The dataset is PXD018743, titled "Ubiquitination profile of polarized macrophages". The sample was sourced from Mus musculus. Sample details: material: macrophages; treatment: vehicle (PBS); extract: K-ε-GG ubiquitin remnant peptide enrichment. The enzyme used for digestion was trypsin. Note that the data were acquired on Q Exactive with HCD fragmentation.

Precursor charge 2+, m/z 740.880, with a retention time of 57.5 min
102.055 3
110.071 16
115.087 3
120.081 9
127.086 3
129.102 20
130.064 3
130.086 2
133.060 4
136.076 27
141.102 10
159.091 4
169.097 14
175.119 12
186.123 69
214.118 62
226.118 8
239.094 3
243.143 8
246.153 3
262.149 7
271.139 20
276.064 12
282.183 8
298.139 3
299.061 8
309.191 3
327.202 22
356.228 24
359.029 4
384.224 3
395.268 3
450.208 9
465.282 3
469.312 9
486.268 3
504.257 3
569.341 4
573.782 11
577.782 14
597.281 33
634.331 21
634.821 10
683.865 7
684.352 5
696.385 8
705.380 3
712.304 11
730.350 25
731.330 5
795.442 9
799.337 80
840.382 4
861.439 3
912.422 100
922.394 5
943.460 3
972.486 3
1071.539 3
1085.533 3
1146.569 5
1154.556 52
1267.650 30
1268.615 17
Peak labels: 120.08 [imm. F] | 175.12 [y1] | 186.12 [a2] | 214.12 [b2] | 262.15 [y2] | 309.19 [b3-H2O] | 327.20 [b3] | 356.23 [internal-LK(gg)] | 450.21 [y4] | 469.31 [internal-LK(gg)I] | 569.34 [b4] | 577.78 [y9++] | 597.28 [y5] | 634.33 [y10++] | 683.87 [y11++] | 712.30 [y6] | 799.34 [y7] | 912.42 [y8] | 1071.54 [b9-NH3] | 1154.56 [y9] | 1267.65 [y10]
Leading candidate: NVLK(gg)ISDFGMSR
Assignment confidence: 99%
PTMs: a diglycine remnant of ubiquitin on K4
Matched intensity: 65%
Cleavages seen: 10 of 11
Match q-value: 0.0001
Protein match: Tyrosine-protein kinase Fes/Fps (Fes, P16879)
Position in protein: 695-706
Organism: Mus musculus
Order not fixed by the main ion series: G9-M10